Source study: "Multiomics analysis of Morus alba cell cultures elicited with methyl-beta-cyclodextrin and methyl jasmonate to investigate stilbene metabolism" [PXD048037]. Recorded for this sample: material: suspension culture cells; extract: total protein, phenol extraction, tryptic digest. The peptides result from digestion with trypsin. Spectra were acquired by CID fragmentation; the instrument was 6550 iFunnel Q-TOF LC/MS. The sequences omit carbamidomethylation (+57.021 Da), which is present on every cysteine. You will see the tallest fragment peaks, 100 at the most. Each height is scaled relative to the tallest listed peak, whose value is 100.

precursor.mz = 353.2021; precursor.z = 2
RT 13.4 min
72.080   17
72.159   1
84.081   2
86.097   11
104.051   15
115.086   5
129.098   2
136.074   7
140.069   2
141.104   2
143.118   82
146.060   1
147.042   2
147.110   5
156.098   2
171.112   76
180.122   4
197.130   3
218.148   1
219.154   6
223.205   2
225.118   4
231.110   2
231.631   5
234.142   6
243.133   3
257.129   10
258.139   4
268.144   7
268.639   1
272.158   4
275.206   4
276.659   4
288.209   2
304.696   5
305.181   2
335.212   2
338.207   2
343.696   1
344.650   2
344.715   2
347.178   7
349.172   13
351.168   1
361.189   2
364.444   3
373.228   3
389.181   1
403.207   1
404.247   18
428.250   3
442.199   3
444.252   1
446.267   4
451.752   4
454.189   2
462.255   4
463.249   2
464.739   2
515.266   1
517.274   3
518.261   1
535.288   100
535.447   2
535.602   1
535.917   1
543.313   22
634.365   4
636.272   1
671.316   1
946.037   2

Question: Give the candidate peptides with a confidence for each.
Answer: AVMVSAK - very strong

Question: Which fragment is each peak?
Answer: [(147.110, "y1"), (218.148, "y2"), (305.181, "y3"), (404.247, "y4"), (535.288, "y5"), (268.144, "y5 2+"), (634.365, "y6"), (171.112, "b2"), (517.274, "y5-H2O"), (518.261, "y5-NH3"), (143.118, "a2"), (389.181, "internal MVSA"), (72.080, "Imm-V"), (84.081, "Imm-K-NH3"), (104.051, "Imm-M")]

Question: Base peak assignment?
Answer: Peak m/z 535.288 -> y5: the last 5 residues (MVSAK), charge 1+.